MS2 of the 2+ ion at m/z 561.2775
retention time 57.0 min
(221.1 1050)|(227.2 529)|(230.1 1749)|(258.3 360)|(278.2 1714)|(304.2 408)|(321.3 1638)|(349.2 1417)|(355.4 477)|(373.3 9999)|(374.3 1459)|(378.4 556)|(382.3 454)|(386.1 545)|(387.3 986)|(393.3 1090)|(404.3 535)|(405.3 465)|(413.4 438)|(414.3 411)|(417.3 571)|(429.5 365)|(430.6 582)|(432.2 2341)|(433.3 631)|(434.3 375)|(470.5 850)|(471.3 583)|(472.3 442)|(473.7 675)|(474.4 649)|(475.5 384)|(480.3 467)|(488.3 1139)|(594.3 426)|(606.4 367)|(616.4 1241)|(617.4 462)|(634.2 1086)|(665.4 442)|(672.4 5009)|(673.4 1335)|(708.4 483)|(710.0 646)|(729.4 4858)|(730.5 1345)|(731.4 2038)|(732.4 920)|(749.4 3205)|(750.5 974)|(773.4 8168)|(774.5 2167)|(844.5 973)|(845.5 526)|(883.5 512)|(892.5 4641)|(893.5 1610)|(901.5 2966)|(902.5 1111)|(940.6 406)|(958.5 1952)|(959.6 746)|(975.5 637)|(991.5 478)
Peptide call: YGGATLADPEK (very strong)
Modifications: none | Formula: C49H76N12O18 | Calculated monoisotopic mass: 1120.5401 Da | Precursor error: +0.4 ppm | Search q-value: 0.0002 | Residues whose order the peaks leave open: L6-A7, P9-E10
Peak identities:
| m/z | ion |
|---|---|
| 373.3 | y3+ |
| 773.4 | y7+ |
| 672.4 | y6+ |
| 749.4 | b8+ |
| 901.5 | y9+ |
| 432.2 | b5-H2O+ |
| 774.5 | y7+ isotope |
| 731.4 | b8-H2O+ |
| 958.5 | y10+ |
| 278.2 | b3+ |
| 321.3 | a4+ |
| 374.3 | y3+ isotope |
| 349.2 | b4+ |
| 673.4 | y6+ isotope |
| 616.4 | b7-H2O+ |
| 488.3 | y4+ |
| 902.5 | y9+ isotope |
| 634.2 | b7+ |
| 221.1 | b2+ |
| 387.3 | y7++ |
| 750.5 | b8+ isotope |
| 844.5 | y8+ |
| 732.4 | b8-H2O+ isotope |
| 959.6 | y10+ isotope |
| 975.5 | b10+ |
| 433.3 | b5-H2O+ isotope |
| 845.5 | y8+ isotope |
| 883.5 | y9-H2O+ |
| 617.4 | b7-H2O+ isotope |
| 940.6 | y10-H2O+ |
| 606.4 | a7+ |

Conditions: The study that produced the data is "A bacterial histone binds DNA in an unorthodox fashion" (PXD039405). The sample: organism: Bdellovibrio bacteriovorus; material: cells; extract: sucrose gradient top fraction (soluble cytosolic proteins); method: LTQ Orbitrap Velos, CID, 120 min stepped gradient. For digestion, trypsin was used. Ion dissociation was performed by CID. Fragment masses are of low resolution, good to about 0.5 m/z.